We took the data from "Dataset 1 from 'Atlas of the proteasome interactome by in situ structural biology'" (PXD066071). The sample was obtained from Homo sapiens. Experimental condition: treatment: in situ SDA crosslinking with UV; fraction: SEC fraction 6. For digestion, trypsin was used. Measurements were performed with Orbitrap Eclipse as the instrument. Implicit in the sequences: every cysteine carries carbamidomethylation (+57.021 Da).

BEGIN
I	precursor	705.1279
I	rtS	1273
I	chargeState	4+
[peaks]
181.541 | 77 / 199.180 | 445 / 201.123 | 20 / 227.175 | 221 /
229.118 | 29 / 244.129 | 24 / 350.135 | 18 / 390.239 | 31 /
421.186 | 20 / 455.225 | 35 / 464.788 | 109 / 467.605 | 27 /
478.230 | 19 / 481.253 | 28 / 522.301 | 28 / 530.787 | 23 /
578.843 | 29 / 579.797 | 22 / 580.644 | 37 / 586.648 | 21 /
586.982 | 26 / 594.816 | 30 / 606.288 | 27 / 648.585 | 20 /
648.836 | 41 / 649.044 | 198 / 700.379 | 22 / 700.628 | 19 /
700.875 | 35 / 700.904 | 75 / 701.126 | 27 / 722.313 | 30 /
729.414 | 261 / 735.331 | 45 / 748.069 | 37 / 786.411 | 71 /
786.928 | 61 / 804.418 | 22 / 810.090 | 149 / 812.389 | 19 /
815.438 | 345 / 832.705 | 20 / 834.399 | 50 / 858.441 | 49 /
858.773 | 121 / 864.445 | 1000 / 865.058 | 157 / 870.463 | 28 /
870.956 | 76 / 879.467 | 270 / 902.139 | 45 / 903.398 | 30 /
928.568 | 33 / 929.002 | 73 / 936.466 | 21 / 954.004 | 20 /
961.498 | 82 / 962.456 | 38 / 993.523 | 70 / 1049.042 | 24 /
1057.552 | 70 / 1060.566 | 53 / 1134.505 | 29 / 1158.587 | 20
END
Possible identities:
1) LIYADKQEVQGDGPFLDGINVTIRR	very high, 99%
Chemical formula: C125H201N35O39; Monoisotopic mass: 2816.4821 Da; Error: +0.1 ppm; Matched intensity: 79%; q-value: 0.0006; Organism: Homo sapiens; Stretches of unproven order: P14-F15, G18-R25
What each peak is: 199.180 -> a2 | 201.123 -> internal-VT | 227.175 -> b2 | 229.118 -> internal-EV | 244.129 -> internal-DK | 350.135 -> internal-YAD | 390.239 -> b3 | 464.788 -> y8++ | 467.605 -> y12+++ | 478.230 -> internal-YADK | 481.253 -> b8++ | 522.301 -> y9++ | 530.787 -> b9++ | 578.843 -> y10++ | 586.648 -> y16+++ | 586.982 -> y16+++ iso1 | 594.816 -> b10++ | 648.585 -> y23++++ | 648.836 -> y23++++ iso1 | 700.628 -> parent-H2O++++ | 700.875 -> parent-NH3++++ | 700.904 -> y12++ | 701.126 -> parent-NH3++++ iso1 | 729.414 -> y13++ | 748.069 -> y20+++ | 786.411 -> y21+++ | 786.928 -> y14++ | 810.090 -> y22+++ | 815.438 -> y15++ | 864.445 -> y23+++ | 870.463 -> y16-H2O++ | 870.956 -> y16-NH3++ | 879.467 -> y16++ | 902.139 -> y24+++ | 928.568 -> y8 | 929.002 -> y17++ | 936.466 -> b17-H2O++ | 961.498 -> b8 | 993.523 -> y18++ | 1049.042 -> y19-NH3++ | 1057.552 -> y19++ | 1060.566 -> b9